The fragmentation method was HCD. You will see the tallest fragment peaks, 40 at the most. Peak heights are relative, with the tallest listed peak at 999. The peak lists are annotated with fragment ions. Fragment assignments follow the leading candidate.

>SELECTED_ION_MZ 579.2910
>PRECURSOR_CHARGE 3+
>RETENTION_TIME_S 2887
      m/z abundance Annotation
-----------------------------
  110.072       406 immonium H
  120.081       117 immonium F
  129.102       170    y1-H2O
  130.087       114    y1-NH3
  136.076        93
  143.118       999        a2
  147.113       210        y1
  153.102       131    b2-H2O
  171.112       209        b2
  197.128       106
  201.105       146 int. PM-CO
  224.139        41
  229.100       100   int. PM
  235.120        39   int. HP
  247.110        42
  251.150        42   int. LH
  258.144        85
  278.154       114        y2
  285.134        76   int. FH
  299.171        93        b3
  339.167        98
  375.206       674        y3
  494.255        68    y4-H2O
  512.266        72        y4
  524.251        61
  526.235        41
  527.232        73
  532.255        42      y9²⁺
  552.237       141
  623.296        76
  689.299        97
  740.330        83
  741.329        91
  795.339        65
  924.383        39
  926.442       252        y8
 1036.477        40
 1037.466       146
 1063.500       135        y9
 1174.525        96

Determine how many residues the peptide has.
15 residues in total.

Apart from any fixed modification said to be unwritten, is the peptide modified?
No, there is none to report.

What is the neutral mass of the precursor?
Take the m/z, subtract 1.00728, multiply what remains by 3, and you get 1734.851 Da.

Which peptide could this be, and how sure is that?
GLQINFHGDELHPMK
Certainty: 99%